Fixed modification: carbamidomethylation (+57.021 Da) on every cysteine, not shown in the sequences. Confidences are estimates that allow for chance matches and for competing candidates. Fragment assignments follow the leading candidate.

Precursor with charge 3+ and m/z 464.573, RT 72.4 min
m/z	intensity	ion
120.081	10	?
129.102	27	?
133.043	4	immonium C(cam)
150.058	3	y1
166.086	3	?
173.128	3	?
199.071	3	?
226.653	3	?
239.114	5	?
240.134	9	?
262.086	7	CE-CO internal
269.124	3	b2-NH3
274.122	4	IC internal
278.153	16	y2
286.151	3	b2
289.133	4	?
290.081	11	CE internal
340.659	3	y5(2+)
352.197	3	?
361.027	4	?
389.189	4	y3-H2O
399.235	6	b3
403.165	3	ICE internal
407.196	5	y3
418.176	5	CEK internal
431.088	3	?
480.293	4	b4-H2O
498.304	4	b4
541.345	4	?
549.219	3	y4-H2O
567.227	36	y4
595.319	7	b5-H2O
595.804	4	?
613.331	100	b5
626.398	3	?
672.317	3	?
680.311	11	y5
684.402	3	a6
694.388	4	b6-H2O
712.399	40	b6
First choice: ERLVDVICEKM, 99%
Molecular formula: C58H102N16O19S2
Intensity explained: 76%
Bond coverage: 9 of 10
Neutral mass: 1390.697 Da
Specificity: one end was not made by the enzyme

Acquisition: Sample: Homo sapiens. Digestion protease: chymotrypsin. Which instrument and fragmentation? Orbitrap Eclipse and HCD.